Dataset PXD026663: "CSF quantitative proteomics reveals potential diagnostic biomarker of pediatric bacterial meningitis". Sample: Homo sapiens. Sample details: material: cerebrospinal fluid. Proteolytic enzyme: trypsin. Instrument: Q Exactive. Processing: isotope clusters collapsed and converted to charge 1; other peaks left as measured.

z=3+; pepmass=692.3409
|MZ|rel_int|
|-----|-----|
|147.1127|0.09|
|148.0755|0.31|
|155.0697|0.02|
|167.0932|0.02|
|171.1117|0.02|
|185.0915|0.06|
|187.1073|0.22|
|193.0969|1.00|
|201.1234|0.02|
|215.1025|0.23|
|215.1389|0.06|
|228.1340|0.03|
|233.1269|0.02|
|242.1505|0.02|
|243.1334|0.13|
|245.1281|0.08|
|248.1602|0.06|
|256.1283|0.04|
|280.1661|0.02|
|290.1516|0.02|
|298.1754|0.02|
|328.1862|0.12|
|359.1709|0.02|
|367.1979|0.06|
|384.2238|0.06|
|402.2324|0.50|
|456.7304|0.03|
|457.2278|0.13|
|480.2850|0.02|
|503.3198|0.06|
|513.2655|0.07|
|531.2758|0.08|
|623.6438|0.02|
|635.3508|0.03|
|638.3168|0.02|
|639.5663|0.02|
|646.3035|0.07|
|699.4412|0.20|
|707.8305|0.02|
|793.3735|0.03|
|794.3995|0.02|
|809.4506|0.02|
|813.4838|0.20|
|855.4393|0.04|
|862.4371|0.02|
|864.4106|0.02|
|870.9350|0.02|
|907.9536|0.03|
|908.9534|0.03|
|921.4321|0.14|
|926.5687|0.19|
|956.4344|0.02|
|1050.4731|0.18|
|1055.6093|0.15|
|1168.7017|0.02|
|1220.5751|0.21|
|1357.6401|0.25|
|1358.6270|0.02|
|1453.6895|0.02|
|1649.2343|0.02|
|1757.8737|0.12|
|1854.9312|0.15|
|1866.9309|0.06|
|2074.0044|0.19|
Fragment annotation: {"y1": 147.1127, "y2": 248.1602, "y4": 402.2324, "y5": 531.2758, "y6": 646.3035, "y7": 793.3735, "y8": 864.4106, "y9": 921.4321, "y10": 1050.4731, "y12": 1220.5751, "y13": 1357.6401, "y17": 1757.8737, "y18": 1854.9312, "b7": 855.4393, "b8²⁺": 456.7304, "y4-H2O": 384.2238, "y14-NH3": 1453.6895, "y17-NH3²⁺": 870.9350, "a1": 193.0969, "a2": 290.1516, "int GI": 171.1117, "int PS": 185.0915, "int SL": 201.1234, "int IE-CO": 215.1389, "int IE": 243.1334, "int PGT": 256.1283, "int PSL-H2O": 280.1661, "int PSL": 298.1754, "int PSLSIH": 635.3508}
Candidate: [+57.0215]-YPSLSIHGIEGAFDEPGTK [45%] or YPSLSIH[+57.0215]GIEGAFDEPGTK [40%]
Too few site-determining ions to place the modification firmly.
Protein: Beta-Ala-His dipeptidase (CNDP1, Q96KN2) | Precursor neutral mass: 2074.001 Da